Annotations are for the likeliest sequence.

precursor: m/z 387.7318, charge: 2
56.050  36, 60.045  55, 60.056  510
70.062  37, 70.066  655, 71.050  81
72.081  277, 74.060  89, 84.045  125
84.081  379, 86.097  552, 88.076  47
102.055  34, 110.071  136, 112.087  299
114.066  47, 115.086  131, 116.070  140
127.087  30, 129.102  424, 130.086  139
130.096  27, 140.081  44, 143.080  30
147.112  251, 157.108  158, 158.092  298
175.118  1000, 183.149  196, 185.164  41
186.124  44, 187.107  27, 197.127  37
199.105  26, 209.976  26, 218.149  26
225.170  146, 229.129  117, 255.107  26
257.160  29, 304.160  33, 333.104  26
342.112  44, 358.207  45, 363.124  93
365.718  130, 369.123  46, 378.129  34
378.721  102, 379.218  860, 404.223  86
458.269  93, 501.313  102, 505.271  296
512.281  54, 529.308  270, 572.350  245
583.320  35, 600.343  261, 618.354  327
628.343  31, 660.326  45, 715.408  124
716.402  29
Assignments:
  60.045 imm(S)
  74.060 imm(T)
  86.097 imm(L/I)
  112.087 imm(R-NH3)
  115.086 int(AA-CO)
  143.080 int(AA)
  157.108 y1-H2O
  158.092 y1-NH3
  175.118 y1
  229.129 y2-NH3
  378.721 precursor-H2O^2+
  379.218 precursor-NH3^2+
  404.223 y4
  458.269 b4
  501.313 a5
  505.271 y5
  512.281 b5-NH3
  529.308 b5
  572.350 a6
  583.320 b6-NH3
  600.343 b6
  618.354 y6
Peptide: RITSAAR
Confidence in the match: 99%
Molecular formula: C31H59N13O10; Calculated mass: 773.4508 Da; Source protein: Glial fibrillary acidic protein (GFAP, A0A1D5QDR4); Neutral mass: 773.449 Da

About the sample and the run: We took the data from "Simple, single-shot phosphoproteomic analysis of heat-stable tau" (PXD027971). The study covers Macaca mulatta and Rattus norvegicus. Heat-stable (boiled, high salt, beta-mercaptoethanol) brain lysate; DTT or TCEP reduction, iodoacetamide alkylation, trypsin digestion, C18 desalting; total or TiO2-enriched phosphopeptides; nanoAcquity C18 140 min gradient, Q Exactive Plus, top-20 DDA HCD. Recorded for this sample: material: dorsolateral prefrontal cortex; time: 25.3 years of age; age group: aged; extract: heat-stable fraction, total lysate (unenriched). Proteins were cut into peptides with trypsin.